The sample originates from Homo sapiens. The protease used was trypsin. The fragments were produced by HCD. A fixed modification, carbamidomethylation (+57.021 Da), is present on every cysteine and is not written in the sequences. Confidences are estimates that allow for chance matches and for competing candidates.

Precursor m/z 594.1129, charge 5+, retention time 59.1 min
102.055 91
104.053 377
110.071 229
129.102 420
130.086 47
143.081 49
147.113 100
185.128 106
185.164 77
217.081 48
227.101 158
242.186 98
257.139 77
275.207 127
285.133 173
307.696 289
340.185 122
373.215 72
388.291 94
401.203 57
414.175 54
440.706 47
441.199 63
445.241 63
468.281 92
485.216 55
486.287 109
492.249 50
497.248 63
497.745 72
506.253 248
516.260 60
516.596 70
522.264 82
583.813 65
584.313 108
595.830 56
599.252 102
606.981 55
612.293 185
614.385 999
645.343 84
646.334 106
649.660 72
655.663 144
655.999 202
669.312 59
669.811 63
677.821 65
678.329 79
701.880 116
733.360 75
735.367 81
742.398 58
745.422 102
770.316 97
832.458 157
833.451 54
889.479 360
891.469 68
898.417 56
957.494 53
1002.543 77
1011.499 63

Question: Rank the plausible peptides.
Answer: HFEANNGKLPDNKVIASELGSMPELKK (prob. 99%)

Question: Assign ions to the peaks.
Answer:
614.39  y5
129.10  y1-H2O
104.05  immonium M
889.48  y8
307.70  y5^2
506.25  b9^2
110.07  immonium H
656.00  b18^3+i
612.29  b11^2
285.13  b2
227.10  PE internal
832.46  y7
655.66  b18^3
275.21  y2
340.19  PEL internal
701.88  y13^2
185.13  IA internal
745.42  y6
599.25  b5
147.11  y1
242.19  KL internal
770.32  b7
388.29  y3
468.28  PELK internal
102.06  immonium E
645.34  y12^2
522.26  b14^3
257.14  a2
733.36  b13^2
497.75  b9-NH3^2
373.22  y6^2
669.81  b12^2+i
497.25  b9-H2O^2
1011.50  b9
441.20  b8-NH3^2
445.24  y8^2
669.31  b12^2
401.20  IASE internal
898.42  b8
485.22  b4
414.18  b3
217.08  SE internal
130.09  y1-NH3
440.71  b8-H2O^2

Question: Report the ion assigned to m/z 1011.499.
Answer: The ion b9 gives the peak at m/z 1011.499; it corresponds to the first 9 residues (HFEANNGKL), charge 1+.

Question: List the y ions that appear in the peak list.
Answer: y1, y2, y3, y5, y6, y7, y8, y12 and y13.

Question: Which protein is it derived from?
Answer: Leucine--tRNA ligase, cytoplasmic (LARS1, Q9P2J5), residues 958 to 984.

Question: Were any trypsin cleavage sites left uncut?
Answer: Missed sites: 3, after K8, K13 and K26.